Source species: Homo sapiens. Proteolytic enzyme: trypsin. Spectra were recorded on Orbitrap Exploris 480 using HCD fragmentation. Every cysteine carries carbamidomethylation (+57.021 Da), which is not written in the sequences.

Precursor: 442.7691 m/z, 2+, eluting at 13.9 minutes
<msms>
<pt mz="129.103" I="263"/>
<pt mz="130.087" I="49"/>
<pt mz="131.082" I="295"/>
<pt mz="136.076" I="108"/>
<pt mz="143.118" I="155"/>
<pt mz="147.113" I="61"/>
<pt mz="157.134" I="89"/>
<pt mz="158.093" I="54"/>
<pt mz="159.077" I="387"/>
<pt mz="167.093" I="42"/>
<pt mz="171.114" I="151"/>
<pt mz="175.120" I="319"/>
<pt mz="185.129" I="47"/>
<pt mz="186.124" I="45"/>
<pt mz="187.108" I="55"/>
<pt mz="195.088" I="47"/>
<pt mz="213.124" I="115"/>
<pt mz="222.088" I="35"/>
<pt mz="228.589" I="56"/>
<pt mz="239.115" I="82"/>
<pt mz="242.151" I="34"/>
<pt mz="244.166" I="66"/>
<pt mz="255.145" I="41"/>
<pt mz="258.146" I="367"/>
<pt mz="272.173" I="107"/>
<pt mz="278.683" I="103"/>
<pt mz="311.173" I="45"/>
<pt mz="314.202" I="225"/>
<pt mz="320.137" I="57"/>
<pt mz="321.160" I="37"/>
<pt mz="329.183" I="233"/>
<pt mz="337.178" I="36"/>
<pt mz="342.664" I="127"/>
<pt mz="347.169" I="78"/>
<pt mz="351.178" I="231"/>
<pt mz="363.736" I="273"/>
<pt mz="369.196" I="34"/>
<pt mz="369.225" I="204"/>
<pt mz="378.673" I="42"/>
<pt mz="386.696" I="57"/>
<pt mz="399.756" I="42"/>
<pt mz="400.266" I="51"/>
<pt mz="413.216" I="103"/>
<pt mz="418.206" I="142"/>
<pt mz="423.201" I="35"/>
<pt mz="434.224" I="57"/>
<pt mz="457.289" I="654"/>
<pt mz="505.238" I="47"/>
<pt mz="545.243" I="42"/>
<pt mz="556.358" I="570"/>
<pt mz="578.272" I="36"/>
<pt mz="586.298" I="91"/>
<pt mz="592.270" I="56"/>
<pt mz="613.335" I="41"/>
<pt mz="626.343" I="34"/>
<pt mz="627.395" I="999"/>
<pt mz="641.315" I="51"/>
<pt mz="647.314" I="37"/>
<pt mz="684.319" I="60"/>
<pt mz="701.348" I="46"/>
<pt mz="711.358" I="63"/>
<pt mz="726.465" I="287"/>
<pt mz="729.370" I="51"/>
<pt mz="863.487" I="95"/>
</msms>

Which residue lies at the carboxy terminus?
Arginine (R).

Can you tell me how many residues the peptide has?
The peptide has 9 residues.

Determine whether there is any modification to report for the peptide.
Negative.

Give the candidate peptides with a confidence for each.
SAVAVGKPR 0.99

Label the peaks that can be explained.
175.12,y1
272.17,y2
400.27,y3
457.29,y4
556.36,y5
278.68,y5^2
627.40,y6
314.20,y6^2
726.47,y7
363.74,y7^2
159.08,b2
258.15,b3
329.18,b4
158.09,y1-17
255.15,y2-17
311.17,b4-18
131.08,a2
143.12,int AV-28
171.11,int AV
186.12,int GK
242.15,int AVA